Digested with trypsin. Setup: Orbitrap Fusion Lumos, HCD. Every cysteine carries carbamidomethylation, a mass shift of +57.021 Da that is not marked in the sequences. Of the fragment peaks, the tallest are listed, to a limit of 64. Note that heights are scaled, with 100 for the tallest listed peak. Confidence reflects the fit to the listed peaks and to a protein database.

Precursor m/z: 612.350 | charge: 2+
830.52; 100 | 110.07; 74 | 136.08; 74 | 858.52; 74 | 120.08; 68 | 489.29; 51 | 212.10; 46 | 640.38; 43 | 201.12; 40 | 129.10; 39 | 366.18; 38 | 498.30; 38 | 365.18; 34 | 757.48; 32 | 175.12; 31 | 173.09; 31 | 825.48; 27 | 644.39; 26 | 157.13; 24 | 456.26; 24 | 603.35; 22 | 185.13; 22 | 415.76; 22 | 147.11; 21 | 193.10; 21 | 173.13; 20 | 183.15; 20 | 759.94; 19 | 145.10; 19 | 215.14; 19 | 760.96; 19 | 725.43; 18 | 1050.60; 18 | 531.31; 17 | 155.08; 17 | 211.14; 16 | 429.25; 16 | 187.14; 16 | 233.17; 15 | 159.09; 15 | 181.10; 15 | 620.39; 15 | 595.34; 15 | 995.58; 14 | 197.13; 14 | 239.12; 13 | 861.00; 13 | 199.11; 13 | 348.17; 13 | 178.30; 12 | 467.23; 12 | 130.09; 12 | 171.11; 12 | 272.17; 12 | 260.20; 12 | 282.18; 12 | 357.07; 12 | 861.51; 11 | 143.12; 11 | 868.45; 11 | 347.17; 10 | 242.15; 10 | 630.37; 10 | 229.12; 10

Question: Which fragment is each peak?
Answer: 175.12: y1 +R | 531.31: y4 +WVA | 644.39: y5 +L | 757.48: y6 +L | 858.52: y7 +T | 995.58: y8 +H | 498.30: y8^2 | 229.12: b2 +DI | 366.18: b3 +H | 467.23: b4 +T | 489.29: y8-18^2 | 348.17: b3-18 | 201.12: a2 | 603.35: p-18^2 | 110.07: imm H | 159.09: imm W

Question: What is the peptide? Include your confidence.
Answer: DIHTLLWVAR
ID confidence: near certain
Alternative assignments: n/a